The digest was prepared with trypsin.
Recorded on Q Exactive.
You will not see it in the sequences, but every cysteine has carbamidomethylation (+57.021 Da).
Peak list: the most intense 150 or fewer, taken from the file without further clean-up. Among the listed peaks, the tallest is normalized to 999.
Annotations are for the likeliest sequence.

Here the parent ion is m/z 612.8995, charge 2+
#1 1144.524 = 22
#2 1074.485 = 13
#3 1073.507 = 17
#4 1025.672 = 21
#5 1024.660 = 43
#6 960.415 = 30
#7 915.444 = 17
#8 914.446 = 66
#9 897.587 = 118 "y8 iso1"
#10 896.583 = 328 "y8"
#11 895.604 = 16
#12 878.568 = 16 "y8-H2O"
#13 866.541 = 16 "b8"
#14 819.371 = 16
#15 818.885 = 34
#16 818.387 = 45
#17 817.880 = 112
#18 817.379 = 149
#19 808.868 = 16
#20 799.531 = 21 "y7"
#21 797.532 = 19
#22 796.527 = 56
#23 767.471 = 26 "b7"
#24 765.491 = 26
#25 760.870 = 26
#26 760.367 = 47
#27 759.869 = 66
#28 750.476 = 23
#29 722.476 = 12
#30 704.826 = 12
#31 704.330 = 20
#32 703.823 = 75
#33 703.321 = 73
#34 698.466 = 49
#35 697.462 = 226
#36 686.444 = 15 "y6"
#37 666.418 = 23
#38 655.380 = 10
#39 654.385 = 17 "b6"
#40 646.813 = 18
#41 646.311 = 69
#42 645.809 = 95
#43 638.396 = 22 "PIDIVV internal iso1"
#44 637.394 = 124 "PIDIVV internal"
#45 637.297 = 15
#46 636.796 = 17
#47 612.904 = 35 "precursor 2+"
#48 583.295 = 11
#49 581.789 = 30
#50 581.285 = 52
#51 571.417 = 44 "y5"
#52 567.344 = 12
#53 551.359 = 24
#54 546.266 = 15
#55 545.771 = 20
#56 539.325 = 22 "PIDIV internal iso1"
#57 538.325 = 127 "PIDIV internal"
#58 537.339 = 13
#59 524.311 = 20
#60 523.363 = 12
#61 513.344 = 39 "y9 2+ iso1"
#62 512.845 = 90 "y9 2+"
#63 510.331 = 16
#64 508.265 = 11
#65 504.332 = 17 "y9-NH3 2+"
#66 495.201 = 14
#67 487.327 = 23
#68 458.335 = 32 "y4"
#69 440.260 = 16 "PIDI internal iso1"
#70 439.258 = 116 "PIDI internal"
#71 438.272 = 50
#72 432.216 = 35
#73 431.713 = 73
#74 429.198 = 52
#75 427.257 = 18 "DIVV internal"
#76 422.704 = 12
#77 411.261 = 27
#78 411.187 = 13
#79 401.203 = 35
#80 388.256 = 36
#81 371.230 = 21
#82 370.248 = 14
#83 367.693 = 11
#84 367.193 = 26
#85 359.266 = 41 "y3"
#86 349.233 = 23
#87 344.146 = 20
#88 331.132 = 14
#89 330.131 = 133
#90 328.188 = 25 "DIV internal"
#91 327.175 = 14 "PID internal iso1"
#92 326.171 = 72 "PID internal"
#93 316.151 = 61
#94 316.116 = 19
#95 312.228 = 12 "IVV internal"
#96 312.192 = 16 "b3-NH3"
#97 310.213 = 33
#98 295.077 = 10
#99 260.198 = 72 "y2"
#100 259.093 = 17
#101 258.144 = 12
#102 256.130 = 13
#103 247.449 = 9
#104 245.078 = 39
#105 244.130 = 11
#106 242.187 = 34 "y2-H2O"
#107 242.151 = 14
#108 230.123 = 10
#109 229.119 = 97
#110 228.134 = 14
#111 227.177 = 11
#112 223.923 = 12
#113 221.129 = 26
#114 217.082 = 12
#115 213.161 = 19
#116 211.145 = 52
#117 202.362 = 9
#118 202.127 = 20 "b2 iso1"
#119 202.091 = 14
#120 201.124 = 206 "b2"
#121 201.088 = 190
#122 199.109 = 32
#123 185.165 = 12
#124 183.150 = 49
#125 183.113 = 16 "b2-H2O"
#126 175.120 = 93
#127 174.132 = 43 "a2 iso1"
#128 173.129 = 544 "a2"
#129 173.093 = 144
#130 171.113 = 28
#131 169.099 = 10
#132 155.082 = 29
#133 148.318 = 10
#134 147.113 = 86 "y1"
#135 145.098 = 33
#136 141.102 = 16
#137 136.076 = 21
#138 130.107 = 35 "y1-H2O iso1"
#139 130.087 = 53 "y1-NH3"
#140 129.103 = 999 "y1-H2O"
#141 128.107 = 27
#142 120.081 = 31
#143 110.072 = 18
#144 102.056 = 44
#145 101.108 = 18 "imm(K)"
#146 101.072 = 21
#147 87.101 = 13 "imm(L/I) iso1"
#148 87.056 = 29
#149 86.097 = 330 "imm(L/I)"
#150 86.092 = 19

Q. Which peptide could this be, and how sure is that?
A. SLKPIDIVVLK - 99%

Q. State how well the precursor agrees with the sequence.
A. By calculation the m/z is 612.8999, which means an error of -0.7 ppm.

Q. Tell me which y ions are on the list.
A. y1, y2, y3, y4, y5, y6, y7, y8 and y9.

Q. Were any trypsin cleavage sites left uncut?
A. No missed cleavages.

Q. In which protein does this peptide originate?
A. Septin-type G domain-containing protein (FUG_LOCUS355997, A0A2H3FXA9, Gibberella zeae), residues 157 to 167.